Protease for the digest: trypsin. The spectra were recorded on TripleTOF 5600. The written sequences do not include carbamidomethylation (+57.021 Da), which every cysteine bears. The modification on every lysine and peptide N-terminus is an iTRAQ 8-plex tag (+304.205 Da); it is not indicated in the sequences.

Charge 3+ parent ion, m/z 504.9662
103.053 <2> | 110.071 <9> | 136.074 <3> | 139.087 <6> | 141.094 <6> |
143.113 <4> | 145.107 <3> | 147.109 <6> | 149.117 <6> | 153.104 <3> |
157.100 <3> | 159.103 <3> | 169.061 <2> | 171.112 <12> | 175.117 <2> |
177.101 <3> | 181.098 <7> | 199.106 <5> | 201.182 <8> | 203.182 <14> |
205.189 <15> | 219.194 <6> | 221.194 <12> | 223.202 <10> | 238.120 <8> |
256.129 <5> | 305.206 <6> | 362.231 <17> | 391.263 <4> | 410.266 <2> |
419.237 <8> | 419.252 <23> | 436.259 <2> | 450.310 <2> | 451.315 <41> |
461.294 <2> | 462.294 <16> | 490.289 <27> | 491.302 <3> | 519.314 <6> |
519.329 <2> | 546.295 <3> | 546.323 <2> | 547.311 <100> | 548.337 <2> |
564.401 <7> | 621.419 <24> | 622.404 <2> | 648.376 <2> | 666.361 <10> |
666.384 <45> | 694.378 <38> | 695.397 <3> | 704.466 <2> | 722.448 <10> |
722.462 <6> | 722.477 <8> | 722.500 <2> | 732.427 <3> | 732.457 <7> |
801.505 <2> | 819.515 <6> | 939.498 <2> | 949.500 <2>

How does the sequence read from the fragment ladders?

With a charge of 3+, the precursor at m/z 504.9662 amounts to 1511.877 Da as a neutral molecule.

y series, C-terminal end first, starting from the mass of water plus a proton (19.018):
y1 451.315: +432.297 = K(+304.21)
y2 564.401: +113.086 = L/I
y3 621.419: +57.018 = G
y4 722.462: +101.043 = T
y5 819.515: +97.053 = P
Subtracting the last y ion from MH+: 693.37 = unidentified residues

We read the b series from the N-terminus, starting from a proton (1.007):
b1 362.231: +361.224 = G with the terminal +304.21
b2 419.252: +57.021 = G
b3 490.289: +71.037 = A
b4 547.311: +57.022 = G
b5 694.378: +147.067 = F
b? 949.500: +255.122 = unidentified residues
How far from the last b ion to MH+ minus water? 545.37 = possibly K(+304.21) + L/I

This spectrum was matched to GGAGFPTGLK, which has a computed mass of 1511.892 Da. Note that the steps do not separate L from I.

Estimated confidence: high, 99%
Assignments:
y1	451.315
y2	564.401
y3	621.419
y4	722.462
y5	819.515
y5^2	410.266
b1	362.231
b2	419.252
b3	490.289
b4	547.311
b5	694.378
b8	949.500
y5-H2O	801.505
a2	391.263
a3	462.294
a4	519.314
a5	666.384
internal-GL	171.112
internal-PT-H2O	181.098
internal-PT	199.106
internal-PTG	256.129